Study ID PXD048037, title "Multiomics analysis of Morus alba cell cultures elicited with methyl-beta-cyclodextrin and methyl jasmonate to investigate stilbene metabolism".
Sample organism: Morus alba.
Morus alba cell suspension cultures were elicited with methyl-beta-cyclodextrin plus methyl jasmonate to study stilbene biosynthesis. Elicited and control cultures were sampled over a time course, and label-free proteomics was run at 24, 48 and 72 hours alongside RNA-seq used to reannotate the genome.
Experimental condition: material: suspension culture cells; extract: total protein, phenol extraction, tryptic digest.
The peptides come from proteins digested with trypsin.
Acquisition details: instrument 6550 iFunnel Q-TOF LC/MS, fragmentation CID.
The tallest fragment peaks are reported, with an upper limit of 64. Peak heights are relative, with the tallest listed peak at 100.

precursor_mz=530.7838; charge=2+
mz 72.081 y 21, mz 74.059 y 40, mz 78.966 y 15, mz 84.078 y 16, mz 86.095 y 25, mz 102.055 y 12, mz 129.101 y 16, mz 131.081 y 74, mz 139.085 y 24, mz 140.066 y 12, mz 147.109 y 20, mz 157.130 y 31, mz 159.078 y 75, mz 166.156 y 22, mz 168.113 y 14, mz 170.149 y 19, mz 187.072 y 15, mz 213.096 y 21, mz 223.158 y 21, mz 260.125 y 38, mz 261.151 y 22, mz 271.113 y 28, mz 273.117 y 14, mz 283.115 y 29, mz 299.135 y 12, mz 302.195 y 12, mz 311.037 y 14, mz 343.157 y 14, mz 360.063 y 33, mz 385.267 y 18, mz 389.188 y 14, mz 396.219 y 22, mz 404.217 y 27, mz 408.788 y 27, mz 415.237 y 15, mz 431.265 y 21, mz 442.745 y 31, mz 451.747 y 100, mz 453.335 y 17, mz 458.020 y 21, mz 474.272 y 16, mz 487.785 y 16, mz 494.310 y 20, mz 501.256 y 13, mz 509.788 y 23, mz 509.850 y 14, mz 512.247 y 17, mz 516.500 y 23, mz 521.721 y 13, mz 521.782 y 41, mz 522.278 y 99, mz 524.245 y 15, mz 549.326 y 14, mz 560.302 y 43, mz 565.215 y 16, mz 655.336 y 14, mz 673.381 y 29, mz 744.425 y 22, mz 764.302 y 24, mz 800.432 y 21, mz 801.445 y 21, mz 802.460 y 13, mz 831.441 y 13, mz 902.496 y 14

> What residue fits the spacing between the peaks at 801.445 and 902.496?
Measured gap 101.051 versus residue mass 101.048: a match to threonine (T).

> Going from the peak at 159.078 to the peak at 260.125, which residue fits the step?
Observed difference: 101.047. Matching residue: threonine (T). Residue mass: 101.048.

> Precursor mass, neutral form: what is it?
Multiplying (m/z − 1.00728) by 2 gives a neutral mass of 1059.553 Da.

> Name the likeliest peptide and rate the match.
SATGAIEGINK (0.99)

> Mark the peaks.
y9++ at 451.747 | p-NH3++ at 522.278 | b2 at 159.078 | a2 at 131.081 | y5 at 560.302 | p-H2O++ at 521.782 | immonium T at 74.059 | b3 at 260.125 | y9-H2O++ at 442.745 | y6 at 673.381 | immonium L/I at 86.095 | y2 at 261.151 | y7 at 744.425 | y8 at 801.445 | y4 at 431.265 | y1-H2O at 129.101 | internal EG at 187.072 | y9 at 902.496 | immonium E at 102.055 | b4-H2O at 299.135